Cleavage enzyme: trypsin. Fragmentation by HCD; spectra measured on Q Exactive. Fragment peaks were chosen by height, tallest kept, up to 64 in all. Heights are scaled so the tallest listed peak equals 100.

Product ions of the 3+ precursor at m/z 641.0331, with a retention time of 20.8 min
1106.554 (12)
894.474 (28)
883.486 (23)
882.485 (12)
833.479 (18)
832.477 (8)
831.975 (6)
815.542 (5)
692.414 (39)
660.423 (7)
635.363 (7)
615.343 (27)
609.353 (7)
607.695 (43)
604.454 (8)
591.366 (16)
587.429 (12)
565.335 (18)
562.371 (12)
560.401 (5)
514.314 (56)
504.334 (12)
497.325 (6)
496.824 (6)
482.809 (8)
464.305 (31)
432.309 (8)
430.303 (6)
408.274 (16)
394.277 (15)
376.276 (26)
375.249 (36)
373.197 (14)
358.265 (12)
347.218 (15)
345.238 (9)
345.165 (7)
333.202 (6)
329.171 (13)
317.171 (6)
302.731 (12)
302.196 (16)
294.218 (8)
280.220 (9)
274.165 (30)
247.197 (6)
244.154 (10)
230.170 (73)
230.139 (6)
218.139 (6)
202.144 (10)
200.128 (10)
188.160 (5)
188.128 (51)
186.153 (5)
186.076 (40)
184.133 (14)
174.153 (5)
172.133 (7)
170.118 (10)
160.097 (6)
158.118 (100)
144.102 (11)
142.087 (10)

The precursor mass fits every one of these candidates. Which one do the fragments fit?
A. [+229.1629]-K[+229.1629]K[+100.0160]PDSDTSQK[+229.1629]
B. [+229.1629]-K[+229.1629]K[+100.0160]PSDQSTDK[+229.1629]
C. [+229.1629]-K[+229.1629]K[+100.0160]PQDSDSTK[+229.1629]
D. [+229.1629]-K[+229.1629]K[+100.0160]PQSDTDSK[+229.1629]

Answer: A, [+229.1629]-K[+229.1629]K[+100.0160]PDSDTSQK[+229.1629]. Match counts for b and y ions: 12 for A, 6 for B, 6 for C and 6 for D.

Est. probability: 90%
Assignments:
mz,ion
376.276,y_1
504.334,y_2
591.366,y_3
692.414,y_4
894.474,y_6
1106.554,y_8
587.429,b_1
294.218,b_1++
815.542,b_2
408.274,b_2++
514.314,b_4++
615.343,b_6++
358.265,y_1-H2O
244.154,y_2-NH3++
635.363,precursor-NH3+++
230.170,intact tag